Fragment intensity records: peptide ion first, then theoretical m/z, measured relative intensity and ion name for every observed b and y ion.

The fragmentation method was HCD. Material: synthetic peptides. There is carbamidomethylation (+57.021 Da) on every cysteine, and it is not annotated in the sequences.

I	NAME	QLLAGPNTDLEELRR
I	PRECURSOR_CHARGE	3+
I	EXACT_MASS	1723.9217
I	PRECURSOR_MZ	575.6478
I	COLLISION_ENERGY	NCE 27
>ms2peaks
mz 175.119 abund 200 [y1]
mz 242.150 abund 1100 [b2]
mz 355.234 abund 600 [b3]
mz 408.240 abund 600 [y6 2+]
mz 573.299 abund 200 [y9 2+]
mz 621.826 abund 2900 [y10 2+]
mz 650.336 abund 10000 [y11 2+]
mz 685.855 abund 8999 [y12 2+]
mz 742.397 abund 7900 [y13 2+]
mz 798.939 abund 600 [y14 2+]
mz 815.473 abund 200 [y6]
END

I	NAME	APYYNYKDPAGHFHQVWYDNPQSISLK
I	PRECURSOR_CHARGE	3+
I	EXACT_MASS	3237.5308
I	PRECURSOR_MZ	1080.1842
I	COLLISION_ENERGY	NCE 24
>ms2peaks
mz 895.408 abund 3333 [b15 2+]
mz 944.942 abund 6665 [b16 2+]
mz 1015.452 abund 6665 [b8]
mz 1112.550 abund 10000 [y19 2+]
END

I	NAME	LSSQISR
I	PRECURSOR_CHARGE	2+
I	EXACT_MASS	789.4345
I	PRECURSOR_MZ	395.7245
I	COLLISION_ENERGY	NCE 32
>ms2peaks
mz 175.119 abund 1300 [y1]
mz 201.123 abund 2000 [b2]
mz 262.151 abund 1200 [y2]
mz 375.235 abund 2300 [y3]
mz 503.294 abund 1200 [y4]
mz 590.326 abund 7598 [y5]
mz 677.358 abund 10000 [y6]
END

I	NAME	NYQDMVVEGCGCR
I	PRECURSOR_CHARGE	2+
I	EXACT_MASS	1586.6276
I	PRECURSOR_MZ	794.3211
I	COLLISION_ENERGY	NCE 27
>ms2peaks
mz 278.114 abund 2100 [b2]
mz 392.171 abund 800 [y3]
mz 406.172 abund 1500 [b3]
mz 521.199 abund 1801 [b4]
mz 552.202 abund 1000 [y4]
mz 609.223 abund 4800 [y5]
mz 652.240 abund 1600 [b5]
mz 738.266 abund 6201 [y6]
mz 751.308 abund 1000 [b6]
mz 837.334 abund 10000 [y7]
mz 936.403 abund 6099 [y8]
mz 1067.443 abund 3301 [y9]
mz 1182.470 abund 5298 [y10]
mz 1310.529 abund 2400 [y11]
END

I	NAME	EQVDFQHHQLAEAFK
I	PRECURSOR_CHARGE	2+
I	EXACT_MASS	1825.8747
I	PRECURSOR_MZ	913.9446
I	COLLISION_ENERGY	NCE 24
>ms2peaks
mz 147.113 abund 700 [y1]
mz 258.108 abund 2000 [b2]
mz 294.181 abund 2700 [y2]
mz 365.218 abund 3999 [y3]
mz 472.204 abund 700 [b4]
mz 494.261 abund 2200 [y4]
mz 565.298 abund 2300 [y5]
mz 619.272 abund 600 [b5]
mz 667.318 abund 1400 [b11 2+]
mz 678.346 abund 3501 [y11 2+]
mz 731.839 abund 3601 [b12 2+]
mz 735.860 abund 3899 [y12 2+]
mz 747.331 abund 900 [b6]
mz 767.358 abund 10000 [b13 2+]
mz 785.394 abund 3999 [y13 2+]
mz 806.441 abund 1200 [y7]
mz 840.892 abund 9102 [b14 2+]
mz 849.423 abund 2500 [y14 2+]
mz 884.390 abund 2600 [b7]
mz 943.500 abund 5601 [y8]
mz 1021.449 abund 1801 [b8]
mz 1080.558 abund 4500 [y9]
mz 1149.507 abund 1100 [b9]
mz 1208.617 abund 1000 [y10]
mz 1262.591 abund 1500 [b10]
mz 1333.628 abund 1300 [b11]
mz 1355.686 abund 2100 [y11]
mz 1462.671 abund 1700 [b12]
mz 1470.712 abund 1500 [y12]
mz 1533.708 abund 1801 [b13]
mz 1569.781 abund 800 [y13]
mz 1680.776 abund 800 [b14]
END

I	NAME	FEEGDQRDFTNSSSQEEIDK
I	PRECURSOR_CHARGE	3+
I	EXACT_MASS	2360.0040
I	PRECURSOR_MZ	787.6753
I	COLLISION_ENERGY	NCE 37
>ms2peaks
mz 147.113 abund 5215 [y1]
mz 262.140 abund 9360 [y2]
mz 277.118 abund 10000 [b2]
mz 375.224 abund 4575 [y3]
mz 504.266 abund 3086 [y4]
mz 633.309 abund 2234 [y5]
mz 761.368 abund 1383 [y6]
mz 848.400 abund 3086 [y7]
mz 892.408 abund 2128 [y15 2+]
mz 935.432 abund 2234 [y8]
mz 977.396 abund 1809 [b8]
mz 978.432 abund 2021 [y17 2+]
mz 1022.464 abund 2340 [y9]
mz 1042.954 abund 1809 [y18 2+]
mz 1107.475 abund 745 [y19 2+]
mz 1136.507 abund 1064 [y10]
mz 1237.554 abund 1170 [y11]
END

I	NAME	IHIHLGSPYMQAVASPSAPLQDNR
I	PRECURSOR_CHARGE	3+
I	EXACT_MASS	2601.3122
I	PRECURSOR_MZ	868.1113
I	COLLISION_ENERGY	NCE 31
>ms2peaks
mz 175.119 abund 1548 [y1]
mz 251.150 abund 1666 [b2]
mz 289.162 abund 2620 [y2]
mz 364.234 abund 714 [b3]
mz 371.696 abund 595 [y6 2+]
mz 404.189 abund 476 [y3]
mz 407.214 abund 238 [y7 2+]
mz 499.257 abund 1310 [y9 2+]
mz 501.293 abund 833 [b4]
mz 509.777 abund 2500 [b9 2+]
mz 532.247 abund 595 [y4]
mz 575.297 abund 1786 [b10 2+]
mz 614.377 abund 952 [b5]
mz 639.327 abund 6309 [b11 2+]
mz 645.331 abund 357 [y5]
mz 671.399 abund 357 [b6]
mz 674.845 abund 7261 [b12 2+]
mz 724.379 abund 1071 [b13 2+]
mz 742.384 abund 4644 [y6]
mz 758.431 abund 1666 [b7]
mz 759.898 abund 714 [b14 2+]
mz 803.414 abund 357 [b15 2+]
mz 813.421 abund 1190 [y7]
mz 900.453 abund 2024 [y8]
mz 979.501 abund 357 [b19 2+]
mz 997.506 abund 10000 [y9]
mz 1018.547 abund 2620 [b9]
mz 1084.538 abund 5356 [y10]
mz 1149.587 abund 1904 [b10]
mz 1155.575 abund 6069 [y11]
mz 1157.586 abund 476 [b22 2+]
mz 1254.644 abund 1310 [y12]
mz 1277.646 abund 714 [b11]
mz 1325.681 abund 833 [y13]
mz 1348.683 abund 833 [b12]
mz 1447.751 abund 357 [b13]
mz 1518.789 abund 238 [b14]
END

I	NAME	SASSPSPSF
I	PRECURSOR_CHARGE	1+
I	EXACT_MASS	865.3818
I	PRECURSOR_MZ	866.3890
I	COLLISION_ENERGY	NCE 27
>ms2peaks
mz 159.076 abund 200 [b2]
mz 246.108 abund 100 [b3]
mz 253.118 abund 300 [y2]
mz 333.140 abund 700 [b4]
mz 350.171 abund 10000 [y3]
mz 430.193 abund 400 [b5]
mz 437.203 abund 900 [y4]
mz 517.225 abund 1899 [b6]
mz 534.256 abund 9199 [y5]
mz 614.278 abund 200 [b7]
mz 621.288 abund 1600 [y6]
mz 701.310 abund 500 [b8]
mz 708.320 abund 600 [y7]
END

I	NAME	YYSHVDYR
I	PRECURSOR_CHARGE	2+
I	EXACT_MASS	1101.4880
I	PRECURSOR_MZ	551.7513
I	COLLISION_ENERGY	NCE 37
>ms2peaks
mz 175.119 abund 1000 [y1]
mz 327.134 abund 400 [b2]
mz 338.182 abund 10000 [y2]
mz 345.172 abund 1801 [y5 2+]
mz 388.688 abund 1000 [y6 2+]
mz 453.209 abund 1100 [y3]
mz 470.220 abund 300 [y7 2+]
mz 551.225 abund 100 [b4]
mz 552.278 abund 1801 [y4]
mz 689.337 abund 1100 [y5]
mz 765.320 abund 200 [b6]
mz 776.369 abund 3601 [y6]
mz 939.432 abund 700 [y7]
END

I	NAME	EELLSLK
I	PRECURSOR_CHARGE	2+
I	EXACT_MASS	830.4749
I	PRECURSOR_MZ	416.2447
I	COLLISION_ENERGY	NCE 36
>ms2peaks
mz 147.113 abund 9800 [y1]
mz 259.092 abund 1200 [b2]
mz 260.197 abund 4399 [y2]
mz 347.229 abund 10000 [y3]
mz 460.313 abund 4600 [y4]
mz 573.397 abund 1801 [y5]
mz 702.440 abund 200 [y6]
END

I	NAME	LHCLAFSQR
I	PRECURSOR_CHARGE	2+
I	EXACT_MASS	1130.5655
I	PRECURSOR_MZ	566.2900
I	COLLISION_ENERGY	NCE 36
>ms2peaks
mz 175.119 abund 900 [y1]
mz 251.150 abund 5601 [b2]
mz 303.178 abund 200 [y2]
mz 390.210 abund 500 [y3]
mz 411.181 abund 1400 [b3]
mz 509.748 abund 2300 [y8 2+]
mz 537.278 abund 900 [y4]
mz 608.315 abund 2300 [y5]
mz 721.399 abund 3401 [y6]
mz 881.430 abund 10000 [y7]
mz 1018.489 abund 200 [y8]
END

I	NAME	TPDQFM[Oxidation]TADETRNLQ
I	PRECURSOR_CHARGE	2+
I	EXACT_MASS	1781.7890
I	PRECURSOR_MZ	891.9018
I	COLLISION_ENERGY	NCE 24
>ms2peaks
mz 147.076 abund 1700 [y1]
mz 199.108 abund 800 [b2]
mz 260.160 abund 900 [y2]
mz 314.135 abund 1400 [b3]
mz 374.203 abund 500 [y3]
mz 442.193 abund 2800 [b4]
mz 530.305 abund 1200 [y4]
mz 589.262 abund 2000 [b5]
mz 631.352 abund 2100 [y5]
mz 671.309 abund 300 [y11 2+]
mz 705.304 abund 600 [b12 2+]
mz 735.338 abund 900 [y12 2+]
mz 736.297 abund 1500 [b6]
mz 760.395 abund 2200 [y6]
mz 762.325 abund 2200 [b13 2+]
mz 792.852 abund 1000 [y13 2+]
mz 818.867 abund 10000 [b14 2+]
mz 837.345 abund 900 [b7]
mz 841.378 abund 4199 [y14 2+]
mz 875.422 abund 3501 [y7]
mz 908.382 abund 900 [b8]
mz 946.459 abund 2700 [y8]
mz 1023.409 abund 1300 [b9]
mz 1047.506 abund 3501 [y9]
mz 1152.451 abund 700 [b10]
mz 1194.542 abund 2800 [y10]
mz 1253.499 abund 400 [b11]
mz 1341.610 abund 2500 [y11]
mz 1409.600 abund 400 [b12]
mz 1469.669 abund 800 [y12]
mz 1523.643 abund 300 [b13]
mz 1584.696 abund 800 [y13]
mz 1636.727 abund 500 [b14]
END

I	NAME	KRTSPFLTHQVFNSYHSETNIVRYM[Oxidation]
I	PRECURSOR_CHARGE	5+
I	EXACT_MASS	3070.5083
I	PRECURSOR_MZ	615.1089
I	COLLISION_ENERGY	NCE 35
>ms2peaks
mz 166.053 abund 6299 [y1]
mz 285.203 abund 200 [b2]
mz 285.672 abund 600 [b5 2+]
mz 292.647 abund 300 [y4 2+]
mz 329.117 abund 1000 [y2]
mz 349.189 abund 400 [y5 2+]
mz 356.870 abund 300 [b9 3+]
mz 359.206 abund 900 [b6 2+]
mz 386.251 abund 100 [b3]
mz 399.556 abund 1400 [b10 3+]
mz 415.748 abund 300 [b7 2+]
mz 432.579 abund 400 [b11 3+]
mz 466.272 abund 600 [b8 2+]
mz 473.283 abund 400 [b4]
mz 485.218 abund 5698 [y3]
mz 534.801 abund 3201 [b9 2+]
mz 548.627 abund 100 [b14 3+]
mz 584.286 abund 10000 [y4]
mz 598.830 abund 4500 [b10 2+]
mz 648.365 abund 2500 [b11 2+]
mz 648.667 abund 800 [b16 3+]
mz 677.678 abund 900 [b17 3+]
mz 697.370 abund 1200 [y5]
mz 714.334 abund 200 [y17 3+]
mz 717.404 abund 400 [b6]
mz 720.692 abund 1000 [b18 3+]
mz 721.899 abund 1000 [b12 2+]
mz 754.375 abund 600 [b19 3+]
mz 778.920 abund 600 [b13 2+]
mz 792.389 abund 1000 [b20 3+]
mz 811.413 abund 400 [y6]
mz 822.436 abund 600 [b14 2+]
mz 830.488 abund 500 [b7]
mz 903.968 abund 1100 [b15 2+]
mz 912.461 abund 300 [y7]
mz 931.536 abund 800 [b8]
mz 972.497 abund 400 [b16 2+]
mz 1068.595 abund 300 [b9]
mz 1128.535 abund 200 [y9]
END

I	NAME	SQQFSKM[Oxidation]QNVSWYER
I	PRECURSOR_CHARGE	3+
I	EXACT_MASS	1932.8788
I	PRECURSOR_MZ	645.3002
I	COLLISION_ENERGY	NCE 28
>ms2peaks
mz 175.119 abund 900 [y1]
mz 216.098 abund 5200 [b2]
mz 304.162 abund 500 [y2]
mz 344.156 abund 1400 [b3]
mz 370.672 abund 200 [y5 2+]
mz 467.225 abund 2100 [y3]
mz 491.225 abund 900 [b4]
mz 548.248 abund 1000 [b9 2+]
mz 578.257 abund 200 [b5]
mz 597.782 abund 900 [b10 2+]
mz 614.774 abund 400 [y9 2+]
mz 641.298 abund 200 [b11 2+]
mz 653.304 abund 2500 [y4]
mz 678.822 abund 900 [y10 2+]
mz 722.338 abund 2500 [y11 2+]
mz 740.336 abund 10000 [y5]
mz 795.872 abund 3301 [y12 2+]
mz 839.405 abund 1899 [y6]
mz 853.387 abund 200 [b7]
mz 859.901 abund 2900 [y13 2+]
mz 880.391 abund 300 [b14 2+]
mz 953.448 abund 700 [y7]
mz 981.446 abund 200 [b8]
mz 1081.506 abund 400 [y8]
mz 1095.489 abund 300 [b9]
mz 1228.542 abund 500 [y9]
mz 1443.669 abund 200 [y11]
END